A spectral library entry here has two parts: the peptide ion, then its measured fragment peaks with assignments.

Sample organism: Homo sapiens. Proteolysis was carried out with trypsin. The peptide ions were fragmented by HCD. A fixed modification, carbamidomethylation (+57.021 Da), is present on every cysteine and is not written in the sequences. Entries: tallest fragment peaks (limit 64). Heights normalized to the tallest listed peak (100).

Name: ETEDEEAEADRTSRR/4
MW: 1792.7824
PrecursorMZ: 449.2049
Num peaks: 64
102.056 75 a1+
129.103 9
130.050 11
140.071 53
155.081 6
167.082 15
168.065 9
175.119 34 y1+
181.061 13
185.093 40
187.071 9 int(AD)
195.077 13
199.072 11
203.102 8 a2+
213.088 27 b2-H2O+
217.082 21 int(ED-CO)
217.107 10
225.806 12 y5+++
227.066 15 int(ED-H2O)
231.096 10 b2+
232.140 9
241.082 12
245.077 20 int(ED)
246.157 12
287.827 8 y7+++
330.841 7 y8+++
338.205 22 y5++
354.521 39 y9+++
356.109 8
363.024 8
375.198 9
391.531 42
397.535 23 y10+++
404.191 14
422.231 10 y7-H2O++
422.729 16 y7-NH3++
428.544 16
431.239 14 y7++
434.546 70
439.680 7
440.547 9 y11+++
440.882 11 y11+++ iso1
472.885 6
473.219 8
478.892 59 y12+++
486.754 12 y8-H2O++
487.250 13 y8-NH3++
495.759 27 y8++
503.892 8
504.240 21
509.896 15
510.231 22
515.903 100
521.909 10 y13+++
522.275 19 y9-H2O++
522.767 22 y9-NH3++
531.279 32 y9++
578.280 9
586.792 19 y10-H2O++
595.798 24 y10++
620.260 9
651.309 8 y11-H2O++
690.305 9
718.329 6
Match confidence: firm, 99%